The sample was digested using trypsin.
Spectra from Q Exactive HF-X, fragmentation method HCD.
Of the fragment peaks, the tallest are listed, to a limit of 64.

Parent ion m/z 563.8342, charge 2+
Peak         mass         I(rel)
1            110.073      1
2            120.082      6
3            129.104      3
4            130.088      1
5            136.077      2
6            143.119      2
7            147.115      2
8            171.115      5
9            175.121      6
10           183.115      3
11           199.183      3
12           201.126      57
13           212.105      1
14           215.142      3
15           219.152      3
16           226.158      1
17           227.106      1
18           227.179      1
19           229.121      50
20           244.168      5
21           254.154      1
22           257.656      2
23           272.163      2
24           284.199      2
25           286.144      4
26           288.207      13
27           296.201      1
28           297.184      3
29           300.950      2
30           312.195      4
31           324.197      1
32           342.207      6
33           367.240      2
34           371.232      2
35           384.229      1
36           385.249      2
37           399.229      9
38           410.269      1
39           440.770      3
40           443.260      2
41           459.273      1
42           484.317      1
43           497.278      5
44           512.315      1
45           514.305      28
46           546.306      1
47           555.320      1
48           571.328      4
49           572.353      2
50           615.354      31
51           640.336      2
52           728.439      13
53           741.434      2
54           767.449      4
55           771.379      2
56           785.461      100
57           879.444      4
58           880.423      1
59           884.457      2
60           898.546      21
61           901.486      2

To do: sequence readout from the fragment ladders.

Precursor neutral mass is 1125.654 Da (m/z 563.8342, charge state 2+).

y ions read from the C-terminal end; the starting point is water plus a proton (19.018):
y1 175.121: +156.103 = R
y2 288.207: +113.086 = L/I
y4 514.305: +226.098 = a gap that could be E + P
y5 615.354: +101.049 = T
y6 728.439: +113.085 = L/I
y7 785.461: +57.022 = G
y8 898.546: +113.085 = L/I
The last y ion falls 228.12 short of MH+, which corresponds to a gap that could be D + L/I, or E + V

b series | from N-terminus | start H+ (1.007):
b2 229.121: +228.114 = a gap that could be D + L/I, or E + V
b3 342.207: +113.086 = L/I
b4 399.229: +57.022 = G
b5 512.315: +113.086 = L/I

The steps fix {228.114}LGLT{226.098}LR, where a mass stands for residues that they leave open. Each L may be isoleucine.

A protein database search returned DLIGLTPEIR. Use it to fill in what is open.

- DL: calculated 228.111, observed 228.114
- PE: calculated 226.095, observed 226.098
Total: 1125.639 Da calculated, 1125.654 Da from the precursor.

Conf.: very high, 99%
Peaks accounted for:
ion	m/z
y1	175.121
y2	288.207
y4	514.305
y5	615.354
y6	728.439
y7	785.461
y8	898.546
b2	229.121
b3	342.207
b4	399.229
b5	512.315
y4-NH3	497.278
y7-H2O	767.449
y7-H2O²⁺	384.229
y8-H2O²⁺	440.770
b3-H2O	324.197
a2	201.126
a4	371.232
a5	484.317
parent-NH3²⁺	555.320
int(IG-CO)	143.119
int(IG)	171.115
int(LI-CO)	199.183
int(LT)	215.142
int(PE)	227.106
int(LI)	227.179
int(GLT-H2O)	254.154
int(GLT)	272.163
int(LIG)	284.199
int(LTP)	312.195
int(IGLT)	385.249